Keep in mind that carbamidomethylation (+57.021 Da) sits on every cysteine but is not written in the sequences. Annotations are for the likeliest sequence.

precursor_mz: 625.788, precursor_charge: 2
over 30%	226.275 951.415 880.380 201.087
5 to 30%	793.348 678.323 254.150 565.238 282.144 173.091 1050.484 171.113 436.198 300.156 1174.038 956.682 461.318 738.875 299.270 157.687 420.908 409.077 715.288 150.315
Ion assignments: 436.198 y3 +CTR; 565.238 y4 +E; 678.323 y5 +I; 793.348 y6 +D; 880.380 y7 +S; 951.415 y8 +A; 1050.484 y9 +V; 201.087 b2 +EA; 300.156 b3 +V; 282.144 b3-H2O; 173.091 a2; 171.113 AV internal
Likeliest peptide: EAVASDIECTR (near certain)
Modifications: only the fixed ones; Formula: C49H83N15O21S; Calculated monoisotopic mass: 1249.5609 Da; Matched intensity: 59%; Bond coverage: 7 of 10; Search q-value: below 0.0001; Protein's organism: Chlamydomonas reinhardtii; Precursor neutral mass: 1249.561 Da; Stretches of unproven order: E1-A2, C9-R11

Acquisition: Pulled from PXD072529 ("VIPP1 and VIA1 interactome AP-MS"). The study covers Synechocystis sp. PCC 6803 and Chlamydomonas reinhardtii. enzyme=trypsin. Fragmentation = HCD.